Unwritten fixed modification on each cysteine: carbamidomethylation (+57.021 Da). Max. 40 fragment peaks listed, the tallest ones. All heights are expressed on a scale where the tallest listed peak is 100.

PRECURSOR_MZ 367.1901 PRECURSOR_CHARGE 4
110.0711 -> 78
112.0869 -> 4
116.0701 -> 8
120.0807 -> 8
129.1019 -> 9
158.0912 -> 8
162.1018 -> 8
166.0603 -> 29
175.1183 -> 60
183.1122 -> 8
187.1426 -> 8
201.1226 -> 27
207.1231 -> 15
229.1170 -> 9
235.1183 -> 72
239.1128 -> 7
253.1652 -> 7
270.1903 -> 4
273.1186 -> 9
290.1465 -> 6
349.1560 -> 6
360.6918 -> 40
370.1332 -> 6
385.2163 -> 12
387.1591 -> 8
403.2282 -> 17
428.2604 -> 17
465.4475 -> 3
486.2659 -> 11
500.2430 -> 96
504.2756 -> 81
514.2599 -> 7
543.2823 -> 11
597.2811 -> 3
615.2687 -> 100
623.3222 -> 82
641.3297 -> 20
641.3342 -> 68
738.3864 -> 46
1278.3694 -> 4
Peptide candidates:
1. LDLRDDPHTLDR, 0.99
Chemical formula: C61H100N20O22 | Monoisotopic mass: 1464.7321 Da | Precursor error: -0.6 ppm | Bond coverage: 7 of 11 | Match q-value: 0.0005
Ion assignments: 110.0711 is imm H | 112.0869 is imm R-NH3 | 158.0912 is y(1)-NH3 | 175.1183 is y(1) | 201.1226 is a(2) | 207.1231 is int(PH-CO) | 229.1170 is b(2) | 235.1183 is int(PH) | 239.1128 is int(HT) | 270.1903 is int(LR) | 273.1186 is y(2)-NH3 | 290.1465 is y(2) | 360.6918 is y(6)-H2O^2 | 385.2163 is y(3)-H2O | 387.1591 is int(RDD) | 403.2282 is y(3) | 486.2659 is y(4)-H2O | 500.2430 is int(DLRD) | 504.2756 is y(4) | 623.3222 is y(5)-H2O | 641.3342 is y(5) | 738.3864 is y(6)

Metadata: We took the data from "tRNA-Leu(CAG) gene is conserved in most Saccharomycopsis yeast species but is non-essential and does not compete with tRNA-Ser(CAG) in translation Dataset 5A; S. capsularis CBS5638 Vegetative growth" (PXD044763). Source organism: Saccharomycopsis capsularis. The sample: strain: CBS5638; material: cells; time: 3 days (vegetative growth); medium: YPD agar. The sample was digested using trypsin. Spectra from Q Exactive. Note that fragments of known charge are reported as if singly charged.